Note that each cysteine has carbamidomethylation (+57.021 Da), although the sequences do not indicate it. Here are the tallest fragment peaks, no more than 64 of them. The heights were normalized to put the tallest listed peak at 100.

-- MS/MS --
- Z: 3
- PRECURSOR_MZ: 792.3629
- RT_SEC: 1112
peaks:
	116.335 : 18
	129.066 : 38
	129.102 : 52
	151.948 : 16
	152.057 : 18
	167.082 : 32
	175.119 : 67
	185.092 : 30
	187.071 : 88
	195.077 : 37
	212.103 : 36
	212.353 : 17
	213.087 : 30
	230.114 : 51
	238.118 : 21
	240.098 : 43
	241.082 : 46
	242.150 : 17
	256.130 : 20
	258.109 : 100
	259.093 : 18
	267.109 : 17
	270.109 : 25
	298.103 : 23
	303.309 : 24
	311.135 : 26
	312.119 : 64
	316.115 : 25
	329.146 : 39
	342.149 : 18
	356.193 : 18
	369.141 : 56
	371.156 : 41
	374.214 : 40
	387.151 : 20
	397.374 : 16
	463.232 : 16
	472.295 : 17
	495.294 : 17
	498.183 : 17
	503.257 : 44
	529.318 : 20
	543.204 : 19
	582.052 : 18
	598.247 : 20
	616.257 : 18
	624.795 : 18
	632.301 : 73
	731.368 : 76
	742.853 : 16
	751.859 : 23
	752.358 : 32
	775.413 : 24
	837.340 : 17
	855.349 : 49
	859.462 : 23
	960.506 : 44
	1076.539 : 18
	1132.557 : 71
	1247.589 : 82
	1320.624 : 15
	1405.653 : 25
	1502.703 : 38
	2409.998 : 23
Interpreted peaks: 129.066 AG internal | 167.082 PS-H2O internal | 175.119 y1 | 185.092 PS internal | 187.071 GE internal | 230.114 a2 | 238.118 APS-H2O internal | 240.098 b2-H2O | 241.082 b2-NH3 | 256.130 APS internal | 258.109 b2 | 259.093 EE internal | 298.103 GEE-H2O internal | 311.135 b3-H2O | 312.119 b3-NH3 | 316.115 GEE internal | 329.146 b3 | 369.141 b4-NH3 | 371.156 PSAN[Deamidated] internal | 374.214 y3 | 387.151 EAGE internal | 498.183 b5-NH3 | 503.257 y4 | 543.204 PSAN[Deamidated]GD internal | 632.301 y5 | 731.368 y6 | 742.853 y14-H2O^2+ | 751.859 y14^2+ | 752.358 y14^2+ iso1 | 855.349 b9-H2O | 859.462 y7 | 960.506 y8 | 1132.557 y10 | 1247.589 y11 | 1405.653 y13 | 1502.703 y14
Putative peptide: QEAGEEGTAPSAN[Deamidated]GDTKVEEAQR
Confidence: confident
Not ruled out: -
Explained intensity: 72%
Backbone bonds with an ion: 13 of 22
Protein: High mobility group nucleosome-binding domain-containing protein 3 (Hmgn3, Q9DCB1)
Residues: 68-90
Protein's organism: Mus musculus

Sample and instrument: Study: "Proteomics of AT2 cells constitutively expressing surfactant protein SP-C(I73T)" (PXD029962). The sample was obtained from Mus musculus. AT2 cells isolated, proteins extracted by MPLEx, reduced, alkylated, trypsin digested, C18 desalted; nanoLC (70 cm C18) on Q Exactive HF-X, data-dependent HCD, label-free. Experimental condition: strain: C57BL/6J; material: isolated lung alveolar type 2 cells; genotype: wild type (WT/CreERT). Enzymatic digestion was performed using trypsin. Dissociation method: HCD.